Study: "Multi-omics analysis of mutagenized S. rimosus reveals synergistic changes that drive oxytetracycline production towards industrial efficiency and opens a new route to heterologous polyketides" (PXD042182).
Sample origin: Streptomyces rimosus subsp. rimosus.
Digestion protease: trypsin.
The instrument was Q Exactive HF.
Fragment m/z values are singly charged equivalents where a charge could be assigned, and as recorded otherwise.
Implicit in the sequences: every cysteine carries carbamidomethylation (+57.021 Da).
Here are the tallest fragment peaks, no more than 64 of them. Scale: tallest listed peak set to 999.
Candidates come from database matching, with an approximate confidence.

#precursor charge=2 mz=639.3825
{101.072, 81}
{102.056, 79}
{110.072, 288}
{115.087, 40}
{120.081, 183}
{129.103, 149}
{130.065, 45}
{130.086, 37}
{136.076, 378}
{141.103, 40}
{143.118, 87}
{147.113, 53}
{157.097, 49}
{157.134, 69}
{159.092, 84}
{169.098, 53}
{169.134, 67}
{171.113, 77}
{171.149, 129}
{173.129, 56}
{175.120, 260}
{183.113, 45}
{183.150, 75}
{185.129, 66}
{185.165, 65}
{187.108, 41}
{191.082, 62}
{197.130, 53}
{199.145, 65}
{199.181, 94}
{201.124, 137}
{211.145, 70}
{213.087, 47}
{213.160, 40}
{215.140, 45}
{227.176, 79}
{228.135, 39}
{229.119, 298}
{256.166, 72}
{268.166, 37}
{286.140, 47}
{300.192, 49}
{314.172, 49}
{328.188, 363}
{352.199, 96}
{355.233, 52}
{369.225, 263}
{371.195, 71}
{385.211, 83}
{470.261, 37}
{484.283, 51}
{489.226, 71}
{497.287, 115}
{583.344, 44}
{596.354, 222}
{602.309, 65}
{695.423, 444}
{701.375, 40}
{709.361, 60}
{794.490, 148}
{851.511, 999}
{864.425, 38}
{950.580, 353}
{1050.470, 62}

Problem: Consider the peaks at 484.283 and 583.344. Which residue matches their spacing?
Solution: The spacing comes out at 99.061. That corresponds to valine (V), residue mass 99.068.

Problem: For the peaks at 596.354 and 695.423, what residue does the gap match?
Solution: Spacing 99.069 -> valine (V), residue mass 99.068.

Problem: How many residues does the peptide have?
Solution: Length: 12 residues.

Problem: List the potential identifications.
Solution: {"LDVVGVVVQPPR": "99%"}

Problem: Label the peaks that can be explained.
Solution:
101.072 → Imm-Q
129.103 → int(VG-CO)
157.097 → int(VG)
171.149 → int(VV-CO)
175.120 → y1
199.145 → int(VV)
201.124 → a2
228.135 → int(VQ)
229.119 → b2
256.166 → int(VVG)
300.192 → a3
314.172 → int(DVV)
328.188 → b3
352.199 → y3-NH3
355.233 → int(VVGV)
369.225 → y3
371.195 → int(DVVG)
484.283 → b5
497.287 → y4
583.344 → b6
596.354 → y5
695.423 → y6
794.490 → y7
851.511 → y8
950.580 → y9

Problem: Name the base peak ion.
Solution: m/z 851.511 is labelled y8, which refers to the last 8 residues (GVVVQPPR), charge 1+.

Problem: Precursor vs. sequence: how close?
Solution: The theoretical m/z is 639.3824, which gives an error of +0.1 ppm.

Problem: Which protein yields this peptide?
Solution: Cell shape-determining protein MreC (mreC, A0ABY3Z672), residues 264 to 275.